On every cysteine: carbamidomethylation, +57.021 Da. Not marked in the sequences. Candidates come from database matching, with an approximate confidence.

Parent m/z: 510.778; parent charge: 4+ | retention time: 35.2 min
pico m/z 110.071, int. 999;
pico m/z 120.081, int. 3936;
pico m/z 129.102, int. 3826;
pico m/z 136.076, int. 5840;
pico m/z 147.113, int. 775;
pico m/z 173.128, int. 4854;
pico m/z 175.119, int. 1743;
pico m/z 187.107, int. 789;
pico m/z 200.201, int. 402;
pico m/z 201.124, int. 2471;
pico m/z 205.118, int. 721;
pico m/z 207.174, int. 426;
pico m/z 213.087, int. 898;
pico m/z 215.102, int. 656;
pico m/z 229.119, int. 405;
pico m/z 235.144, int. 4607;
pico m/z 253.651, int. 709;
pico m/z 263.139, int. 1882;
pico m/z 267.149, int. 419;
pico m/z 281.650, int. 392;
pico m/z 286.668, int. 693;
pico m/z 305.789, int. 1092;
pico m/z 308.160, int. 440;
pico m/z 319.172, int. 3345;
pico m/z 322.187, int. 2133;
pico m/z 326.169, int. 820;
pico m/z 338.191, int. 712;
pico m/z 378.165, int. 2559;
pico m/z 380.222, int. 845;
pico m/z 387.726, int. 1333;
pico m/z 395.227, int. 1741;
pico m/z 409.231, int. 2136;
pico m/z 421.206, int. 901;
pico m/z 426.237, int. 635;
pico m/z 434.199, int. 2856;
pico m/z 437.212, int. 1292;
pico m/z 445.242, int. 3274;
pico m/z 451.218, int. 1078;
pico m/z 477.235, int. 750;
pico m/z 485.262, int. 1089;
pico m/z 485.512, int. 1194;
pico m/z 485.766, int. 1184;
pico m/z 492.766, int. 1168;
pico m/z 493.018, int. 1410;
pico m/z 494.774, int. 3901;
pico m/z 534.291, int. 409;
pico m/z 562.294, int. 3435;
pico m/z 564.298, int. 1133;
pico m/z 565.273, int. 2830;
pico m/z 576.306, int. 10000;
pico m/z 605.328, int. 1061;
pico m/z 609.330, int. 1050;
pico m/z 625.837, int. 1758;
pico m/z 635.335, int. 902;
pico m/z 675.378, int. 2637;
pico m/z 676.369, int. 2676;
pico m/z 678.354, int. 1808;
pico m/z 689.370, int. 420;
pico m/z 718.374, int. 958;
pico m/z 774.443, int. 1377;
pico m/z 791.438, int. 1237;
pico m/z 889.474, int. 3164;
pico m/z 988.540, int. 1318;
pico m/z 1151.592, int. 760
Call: VK(+162.05)DLATVYVDVLKDSGR
Match confidence: very likely
Cleavages seen: 11 of 16
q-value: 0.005
Protein: Apolipoprotein A-I (APOA1, P02647)
Residues: 35-51
Organism: Homo sapiens
Neutral mass: 2039.083 Da
Assignments:
pico m/z 110.071, int. 999 = ?;
pico m/z 120.081, int. 3936 = ?;
pico m/z 129.102, int. 3826 = ?;
pico m/z 136.076, int. 5840 = immonium Y;
pico m/z 147.113, int. 775 = ?;
pico m/z 173.128, int. 4854 = int(TV-CO);
pico m/z 175.119, int. 1743 = y1;
pico m/z 187.107, int. 789 = int(VD-CO);
pico m/z 200.201, int. 402 = ?;
pico m/z 201.124, int. 2471 = int(TV);
pico m/z 205.118, int. 721 = ?;
pico m/z 207.174, int. 426 = ?;
pico m/z 213.087, int. 898 = ?;
pico m/z 215.102, int. 656 = int(VD);
pico m/z 229.119, int. 405 = int(DL);
pico m/z 235.144, int. 4607 = int(VY-CO);
pico m/z 253.651, int. 709 = ?;
pico m/z 263.139, int. 1882 = int(VY);
pico m/z 267.149, int. 419 = ?;
pico m/z 281.650, int. 392 = y5++;
pico m/z 286.668, int. 693 = ?;
pico m/z 305.789, int. 1092 = ?;
pico m/z 308.160, int. 440 = ?;
pico m/z 319.172, int. 3345 = y3;
pico m/z 322.187, int. 2133 = ?;
pico m/z 326.169, int. 820 = ?;
pico m/z 338.191, int. 712 = y6++;
pico m/z 378.165, int. 2559 = int(YVD);
pico m/z 380.222, int. 845 = ?;
pico m/z 387.726, int. 1333 = y7++;
pico m/z 395.227, int. 1741 = ?;
pico m/z 409.231, int. 2136 = ?;
pico m/z 421.206, int. 901 = ?;
pico m/z 426.237, int. 635 = ?;
pico m/z 434.199, int. 2856 = y4;
pico m/z 437.212, int. 1292 = ?;
pico m/z 445.242, int. 3274 = b7++;
pico m/z 451.218, int. 1078 = ?;
pico m/z 477.235, int. 750 = int(VYVD);
pico m/z 485.262, int. 1089 = ?;
pico m/z 485.512, int. 1194 = ?;
pico m/z 485.766, int. 1184 = y9-H2O++;
pico m/z 492.766, int. 1168 = ?;
pico m/z 493.018, int. 1410 = ?;
pico m/z 494.774, int. 3901 = y9++;
pico m/z 534.291, int. 409 = ?;
pico m/z 562.294, int. 3435 = y5;
pico m/z 564.298, int. 1133 = ?;
pico m/z 565.273, int. 2830 = ?;
pico m/z 576.306, int. 10000 = b9++;
pico m/z 605.328, int. 1061 = ?;
pico m/z 609.330, int. 1050 = ?;
pico m/z 625.837, int. 1758 = y11++;
pico m/z 635.335, int. 902 = ?;
pico m/z 675.378, int. 2637 = y6;
pico m/z 676.369, int. 2676 = y12++;
pico m/z 678.354, int. 1808 = ?;
pico m/z 689.370, int. 420 = b5;
pico m/z 718.374, int. 958 = ?;
pico m/z 774.443, int. 1377 = y7;
pico m/z 791.438, int. 1237 = ?;
pico m/z 889.474, int. 3164 = ?;
pico m/z 988.540, int. 1318 = y9;
pico m/z 1151.592, int. 760 = y10

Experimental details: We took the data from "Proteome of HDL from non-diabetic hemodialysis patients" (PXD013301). Sample: Homo sapiens. Sample details: material: HDL from plasma; clinical group: healthy control (potential kidney donor). The proteins were cleaved with trypsin. MS instrument: Q Exactive.